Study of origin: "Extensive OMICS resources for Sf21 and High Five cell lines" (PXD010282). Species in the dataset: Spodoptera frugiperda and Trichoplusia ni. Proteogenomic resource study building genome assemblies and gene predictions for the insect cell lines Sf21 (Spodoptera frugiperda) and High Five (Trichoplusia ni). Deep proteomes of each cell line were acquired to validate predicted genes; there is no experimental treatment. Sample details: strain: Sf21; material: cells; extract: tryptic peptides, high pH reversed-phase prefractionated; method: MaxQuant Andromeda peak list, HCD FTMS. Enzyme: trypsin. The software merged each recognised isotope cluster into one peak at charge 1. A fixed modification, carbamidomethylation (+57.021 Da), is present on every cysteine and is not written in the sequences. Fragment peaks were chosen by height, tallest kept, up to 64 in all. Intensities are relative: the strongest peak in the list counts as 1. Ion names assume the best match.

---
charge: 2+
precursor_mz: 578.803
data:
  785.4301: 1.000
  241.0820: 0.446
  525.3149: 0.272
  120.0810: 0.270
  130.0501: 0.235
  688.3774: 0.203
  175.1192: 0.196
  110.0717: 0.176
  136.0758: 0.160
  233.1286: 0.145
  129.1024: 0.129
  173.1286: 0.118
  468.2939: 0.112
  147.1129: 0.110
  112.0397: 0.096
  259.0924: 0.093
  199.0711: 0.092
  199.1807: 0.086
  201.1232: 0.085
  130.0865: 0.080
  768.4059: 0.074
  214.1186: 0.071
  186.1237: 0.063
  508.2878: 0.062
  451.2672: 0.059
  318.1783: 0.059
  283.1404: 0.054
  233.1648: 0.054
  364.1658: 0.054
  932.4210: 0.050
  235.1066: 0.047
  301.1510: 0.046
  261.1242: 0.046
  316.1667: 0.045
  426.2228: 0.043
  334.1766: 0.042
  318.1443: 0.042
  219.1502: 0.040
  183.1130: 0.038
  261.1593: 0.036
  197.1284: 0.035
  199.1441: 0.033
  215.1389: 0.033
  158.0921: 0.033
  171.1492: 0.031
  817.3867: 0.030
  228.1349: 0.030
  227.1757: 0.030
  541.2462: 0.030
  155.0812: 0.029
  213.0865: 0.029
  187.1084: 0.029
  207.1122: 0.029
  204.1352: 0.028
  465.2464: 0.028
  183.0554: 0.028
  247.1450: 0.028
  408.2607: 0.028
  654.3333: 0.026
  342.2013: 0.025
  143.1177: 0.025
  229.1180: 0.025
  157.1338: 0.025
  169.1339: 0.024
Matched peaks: y1 = 175.1192, y4 = 468.2939, y5 = 525.3149, y6 = 688.3774, y7 = 785.4301, b1 = 130.0501, b2 = 259.0924, y1-NH3 = 158.0921, y4-NH3 = 451.2672, y5-NH3 = 508.2878, y7-NH3 = 768.4059, b2-H2O = 241.0820, internal GP = 155.0812, internal PV-CO = 169.1339, internal PV = 197.1284, internal PY-CO = 233.1286, internal PY = 261.1242, internal PYG = 318.1443, immonium Y = 136.0758
Call: (+42.01)-SELPYGPPVR (99%)
Modifications: acetylation on the N-terminus
Theoretical neutral mass: 1155.5924 Da
Source protein: ATP synthase F(0) complex subunit e, mitochondrial (LOC118278627, A0A2H1W910)
Location: 2-11
Residues the ladder does not order: P7-V9